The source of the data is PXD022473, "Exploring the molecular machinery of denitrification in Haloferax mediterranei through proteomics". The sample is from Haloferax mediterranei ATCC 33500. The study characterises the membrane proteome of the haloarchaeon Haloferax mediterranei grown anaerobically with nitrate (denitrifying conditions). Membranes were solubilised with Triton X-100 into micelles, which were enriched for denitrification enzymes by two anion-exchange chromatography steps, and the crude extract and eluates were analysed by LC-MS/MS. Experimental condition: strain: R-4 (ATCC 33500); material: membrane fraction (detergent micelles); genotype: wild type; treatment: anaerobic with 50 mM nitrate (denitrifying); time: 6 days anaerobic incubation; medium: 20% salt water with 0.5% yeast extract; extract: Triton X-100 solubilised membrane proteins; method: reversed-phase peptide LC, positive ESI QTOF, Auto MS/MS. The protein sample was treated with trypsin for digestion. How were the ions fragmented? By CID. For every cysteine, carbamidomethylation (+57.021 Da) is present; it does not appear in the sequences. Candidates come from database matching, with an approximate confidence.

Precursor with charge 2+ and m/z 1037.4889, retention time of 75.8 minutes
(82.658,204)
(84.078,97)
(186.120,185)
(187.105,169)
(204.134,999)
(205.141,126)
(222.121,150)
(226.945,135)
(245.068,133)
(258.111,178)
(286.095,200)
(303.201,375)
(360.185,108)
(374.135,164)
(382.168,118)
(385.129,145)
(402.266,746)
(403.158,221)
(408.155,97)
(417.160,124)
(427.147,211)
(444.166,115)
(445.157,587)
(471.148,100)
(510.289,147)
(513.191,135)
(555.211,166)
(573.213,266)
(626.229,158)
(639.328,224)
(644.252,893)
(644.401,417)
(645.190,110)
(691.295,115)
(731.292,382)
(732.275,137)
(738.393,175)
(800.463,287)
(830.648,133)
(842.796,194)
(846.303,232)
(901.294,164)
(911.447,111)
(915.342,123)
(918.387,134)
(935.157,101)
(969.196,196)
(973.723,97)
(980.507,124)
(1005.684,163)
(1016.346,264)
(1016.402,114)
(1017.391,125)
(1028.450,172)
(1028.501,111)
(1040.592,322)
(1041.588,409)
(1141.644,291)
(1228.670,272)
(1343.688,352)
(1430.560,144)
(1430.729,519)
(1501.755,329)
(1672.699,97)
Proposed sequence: (ac)-SADEQASDSTPAEVIEVVGK - 99%
Chemical formula: C86H140N22O37
Calculated monoisotopic mass: 2072.9750 Da
Mass error: -5.7 ppm
Matched intensity: 62%
Bonds covered: 11 of 19
Neutral mass: 2072.963 Da
Order taken from the database: S1-E4, P11-V14, I15-E16, G19-K20
Assigned peaks: y2-NH3 = 187.105, y2 = 204.134, y3 = 303.201, y4 = 402.266, a4 = 417.160, b4-H2O = 427.147, b4 = 445.157, PAEVI internal = 510.289, b5-H2O = 555.211, b5 = 573.213, b6-H2O = 626.229, PAEVIE internal = 639.328, b6 = 644.252, y6 = 644.401, b7 = 731.292, b8 = 846.303, b9-H2O = 915.342, precursor-H2O++ = 1028.501, y10 = 1040.592, y10 isotope = 1041.588, y11 = 1141.644, y12 = 1228.670, y13 = 1343.688, b14 = 1430.560, y14 = 1430.729, y15 = 1501.755, b16 = 1672.699